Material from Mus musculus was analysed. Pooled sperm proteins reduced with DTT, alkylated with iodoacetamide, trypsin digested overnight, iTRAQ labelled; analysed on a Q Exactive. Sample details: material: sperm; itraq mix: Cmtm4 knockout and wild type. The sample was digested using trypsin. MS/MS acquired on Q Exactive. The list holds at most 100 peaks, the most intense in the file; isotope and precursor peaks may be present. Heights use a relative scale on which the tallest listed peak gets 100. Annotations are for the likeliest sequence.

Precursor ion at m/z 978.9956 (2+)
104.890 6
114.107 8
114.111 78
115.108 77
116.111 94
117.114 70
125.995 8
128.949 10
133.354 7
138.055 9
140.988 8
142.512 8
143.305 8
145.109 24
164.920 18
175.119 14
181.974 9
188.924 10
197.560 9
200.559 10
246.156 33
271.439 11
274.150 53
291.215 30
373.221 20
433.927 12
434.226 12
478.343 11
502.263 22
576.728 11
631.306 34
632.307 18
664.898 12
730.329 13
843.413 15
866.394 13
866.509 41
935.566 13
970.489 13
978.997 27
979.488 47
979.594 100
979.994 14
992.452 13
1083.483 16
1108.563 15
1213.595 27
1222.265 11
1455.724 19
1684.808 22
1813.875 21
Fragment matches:
ion	m/z
y1 +K[iTRAQ4plex]	291.215
y4 +QC[Carbamidomethyl]E[Cation:Na]	730.329
y5 +I	843.413
y8 +LQE	1213.595
y10 +EL	1455.724
b1 +[iTRAQ4plex]-E	274.150
b2 +V	373.221
b3 +E	502.263
b4 +E	631.306
y7-NH3	1083.483
a1	246.156
precursor-NH3^2	970.489
precursor^2	978.997
whole tag	145.109
tag reporter	114.107
tag reporter	114.111
tag reporter	115.108
tag reporter	116.111
tag reporter	117.114
b4 13C	632.307
Best candidate: [iTRAQ4plex]-EVEELLQEIQC[Carbamidomethyl]EK[iTRAQ4plex] and a sodium ion in place of a proton (+21.982 Da), position not fixed by the fragments
Match probability: 0.90
Also possible: none close
Observed mass: 1955.977 Da